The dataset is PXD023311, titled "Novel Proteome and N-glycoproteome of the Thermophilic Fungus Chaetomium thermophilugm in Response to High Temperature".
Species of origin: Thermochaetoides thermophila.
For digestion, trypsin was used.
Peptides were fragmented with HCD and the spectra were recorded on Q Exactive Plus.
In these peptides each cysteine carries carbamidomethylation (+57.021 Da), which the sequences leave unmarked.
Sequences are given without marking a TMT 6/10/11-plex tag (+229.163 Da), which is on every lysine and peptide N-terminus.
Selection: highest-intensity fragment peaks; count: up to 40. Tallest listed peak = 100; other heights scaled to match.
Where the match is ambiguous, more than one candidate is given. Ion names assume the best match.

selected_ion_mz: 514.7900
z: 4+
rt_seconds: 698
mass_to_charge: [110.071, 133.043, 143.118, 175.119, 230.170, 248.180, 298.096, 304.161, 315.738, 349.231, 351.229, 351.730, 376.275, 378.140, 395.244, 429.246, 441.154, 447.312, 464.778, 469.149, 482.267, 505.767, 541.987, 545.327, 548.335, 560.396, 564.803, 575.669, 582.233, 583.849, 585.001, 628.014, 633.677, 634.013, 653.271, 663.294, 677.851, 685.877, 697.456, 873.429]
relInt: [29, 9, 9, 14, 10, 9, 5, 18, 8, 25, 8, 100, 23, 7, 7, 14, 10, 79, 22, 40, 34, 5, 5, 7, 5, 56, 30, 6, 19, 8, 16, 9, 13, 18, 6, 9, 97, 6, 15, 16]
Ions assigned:
- 175.119: y1
- 304.161: y2
- 663.294: y5
- 873.429: y7
- 564.803: y9(2+)
- 677.851: y11(2+)
- 351.730: b2(2+)
- 464.778: b4(2+)
- 395.244: b6(3+)
- 541.987: b10(3+)
- 585.001: b11(3+)
- 628.014: b12(3+)
- 583.849: b6-NH3(2+)
- 230.170: intact tag
Best candidate: KDPEVRPLTEEER
Estimated probability: 0.99
Formula: C83[13C]8H152N22[15N]2O29
Precursor mass error: -2.8 ppm
Explained intensity: 44%
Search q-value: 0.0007
Residues whose order the peaks leave open: K1-D2, P3-E4, V5-R6, P7-L8, T9-E10